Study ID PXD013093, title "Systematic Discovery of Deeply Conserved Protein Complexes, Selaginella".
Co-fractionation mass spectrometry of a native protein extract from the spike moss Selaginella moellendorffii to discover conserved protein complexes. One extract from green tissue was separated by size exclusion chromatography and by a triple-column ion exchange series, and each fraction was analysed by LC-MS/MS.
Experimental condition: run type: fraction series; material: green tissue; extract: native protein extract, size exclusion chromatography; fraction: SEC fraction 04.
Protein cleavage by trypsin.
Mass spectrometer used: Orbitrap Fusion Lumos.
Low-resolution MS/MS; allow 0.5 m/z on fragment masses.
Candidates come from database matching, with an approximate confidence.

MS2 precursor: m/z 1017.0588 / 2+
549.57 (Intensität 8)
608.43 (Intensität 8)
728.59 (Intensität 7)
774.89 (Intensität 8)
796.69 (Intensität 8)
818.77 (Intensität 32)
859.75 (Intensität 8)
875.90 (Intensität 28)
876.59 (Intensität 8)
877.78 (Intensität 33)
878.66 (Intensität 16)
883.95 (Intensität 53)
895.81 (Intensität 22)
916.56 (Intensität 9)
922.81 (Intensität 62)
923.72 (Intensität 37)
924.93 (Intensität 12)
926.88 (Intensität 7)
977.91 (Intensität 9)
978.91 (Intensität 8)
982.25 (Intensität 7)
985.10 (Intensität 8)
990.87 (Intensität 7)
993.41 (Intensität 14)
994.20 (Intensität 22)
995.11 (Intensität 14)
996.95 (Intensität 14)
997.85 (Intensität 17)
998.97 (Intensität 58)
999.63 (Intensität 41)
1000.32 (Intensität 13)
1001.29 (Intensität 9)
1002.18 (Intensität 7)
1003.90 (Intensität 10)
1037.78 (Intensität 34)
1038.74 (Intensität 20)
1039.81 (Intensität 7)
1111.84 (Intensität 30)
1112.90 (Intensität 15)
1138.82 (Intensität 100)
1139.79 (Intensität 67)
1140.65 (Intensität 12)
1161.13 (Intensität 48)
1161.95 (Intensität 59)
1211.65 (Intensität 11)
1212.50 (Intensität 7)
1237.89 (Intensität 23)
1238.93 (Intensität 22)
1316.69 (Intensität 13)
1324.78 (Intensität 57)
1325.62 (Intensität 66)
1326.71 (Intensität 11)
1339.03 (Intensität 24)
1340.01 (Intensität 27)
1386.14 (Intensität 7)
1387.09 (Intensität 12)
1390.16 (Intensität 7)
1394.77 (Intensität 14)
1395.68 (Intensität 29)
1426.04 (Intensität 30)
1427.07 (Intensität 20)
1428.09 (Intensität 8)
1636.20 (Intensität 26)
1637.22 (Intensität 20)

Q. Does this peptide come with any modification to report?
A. No reportable modification.

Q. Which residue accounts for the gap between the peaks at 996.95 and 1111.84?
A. Gap 114.89: aspartate (D), residue mass 115.03.

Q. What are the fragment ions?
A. y9 (1138.82) | y9 M+1 (1139.79) | y7 (922.81) | y7 M+1 (923.72) | y8 (1037.78) | b9-H2O (877.78) | y14²⁺ (818.77) | y12 (1426.04) | b11 (1111.84) | y15²⁺ (875.90) | y14 (1636.20) | y11 (1339.03) | y10 (1237.89) | b9 (895.81) | y10 M+1 (1238.93) | y12 M+1 (1427.07) | y8 M+1 (1038.74) | y14 M+1 (1637.22) | b9-H2O M+1 (878.66) | b11 M+1 (1112.90) | b10 (996.95) | y4 (549.57) | b8 (796.69)

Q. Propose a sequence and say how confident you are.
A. AIVNPISTVTDPYLNLFR [almost certain]

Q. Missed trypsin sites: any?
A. No missed sites.

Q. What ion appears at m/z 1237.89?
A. Ion y10 is the peak at m/z 1237.89: the last 10 residues (VTDPYLNLFR), charge 1+.

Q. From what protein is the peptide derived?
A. YggT family protein (SELMODRAFT_38262, D8SBH3), residues 45 to 62; number of other genes with the same peptide: 1.